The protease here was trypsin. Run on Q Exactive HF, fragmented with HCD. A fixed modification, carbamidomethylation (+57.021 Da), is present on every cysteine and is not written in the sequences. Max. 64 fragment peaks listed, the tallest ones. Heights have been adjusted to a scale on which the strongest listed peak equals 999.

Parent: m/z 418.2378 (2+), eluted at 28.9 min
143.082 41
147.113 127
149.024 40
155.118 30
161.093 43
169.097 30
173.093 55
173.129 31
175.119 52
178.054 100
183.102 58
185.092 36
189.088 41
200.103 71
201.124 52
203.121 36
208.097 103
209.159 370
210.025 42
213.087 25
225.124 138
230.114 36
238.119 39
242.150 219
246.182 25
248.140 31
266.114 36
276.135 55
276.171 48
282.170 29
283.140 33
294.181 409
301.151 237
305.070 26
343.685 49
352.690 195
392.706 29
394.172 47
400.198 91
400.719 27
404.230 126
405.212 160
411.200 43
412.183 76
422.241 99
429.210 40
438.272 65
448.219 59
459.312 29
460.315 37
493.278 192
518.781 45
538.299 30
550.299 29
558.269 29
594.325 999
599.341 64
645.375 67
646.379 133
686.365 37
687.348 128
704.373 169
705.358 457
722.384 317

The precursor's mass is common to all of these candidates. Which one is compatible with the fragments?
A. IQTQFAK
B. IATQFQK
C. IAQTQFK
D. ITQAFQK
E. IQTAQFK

E; IQTAQFK. Matched b and y ions: 5 for A, 4 for B, 4 for C, 4 for D and 7 for E.

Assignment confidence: very strong, 99%
Fragment matches:
147.113 y1 +K
294.181 y2 +F
422.241 y3 +Q
493.278 y4 +A
594.325 y5 +T
722.384 y6 +Q
242.150 b2 +IQ
276.171 y2-H2O
404.230 y3-H2O
405.212 y3-NH3
704.373 y6-H2O
705.358 y6-NH3
352.690 y6-H2O++
225.124 b2-NH3
173.093 TA internal
200.103 AQ internal
230.114 QT internal
248.140 QF-CO internal
276.135 QF internal
283.140 QTA-H2O internal
301.151 QTA internal
429.210 QTAQ internal
448.219 TAQF internal